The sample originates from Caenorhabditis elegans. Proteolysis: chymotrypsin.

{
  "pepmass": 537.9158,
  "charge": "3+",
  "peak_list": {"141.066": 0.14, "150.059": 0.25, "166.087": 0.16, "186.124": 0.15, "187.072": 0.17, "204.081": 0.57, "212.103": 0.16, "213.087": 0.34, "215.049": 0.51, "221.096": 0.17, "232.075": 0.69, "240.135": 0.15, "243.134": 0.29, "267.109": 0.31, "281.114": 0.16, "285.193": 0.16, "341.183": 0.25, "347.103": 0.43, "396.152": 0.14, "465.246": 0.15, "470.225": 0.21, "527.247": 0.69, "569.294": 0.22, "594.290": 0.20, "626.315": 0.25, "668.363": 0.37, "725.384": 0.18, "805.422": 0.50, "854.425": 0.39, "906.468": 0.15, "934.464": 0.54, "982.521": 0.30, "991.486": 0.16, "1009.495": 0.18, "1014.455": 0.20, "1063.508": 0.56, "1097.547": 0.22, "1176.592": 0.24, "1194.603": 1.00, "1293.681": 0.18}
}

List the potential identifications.
AC(+57.02)ADPDKEVVHEEL, 99%

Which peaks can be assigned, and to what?
527.247 = y4, 626.315 = y5, 725.384 = y6, 854.425 = y7, 982.521 = y8, 1097.547 = y9, 1194.603 = y10, 232.075 = b2, 243.134 = y2-H2O, 1176.592 = y10-H2O, 204.081 = a2, 341.183 = int(PDK), 347.103 = int(C(+57.02)AD), 396.152 = int(HEE), 465.246 = int(EVVH), 470.225 = int(PDKE), 569.294 = int(PDKEV), 668.363 = int(PDKEVV)

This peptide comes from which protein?
Glucosidase 2 subunit beta (CELE_ZK1307.8, G5EC87), residues 494 to 507.

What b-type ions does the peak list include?
b2.

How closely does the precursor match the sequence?
The theoretical value, m/z 537.9155, yields a relative error of +0.6 ppm.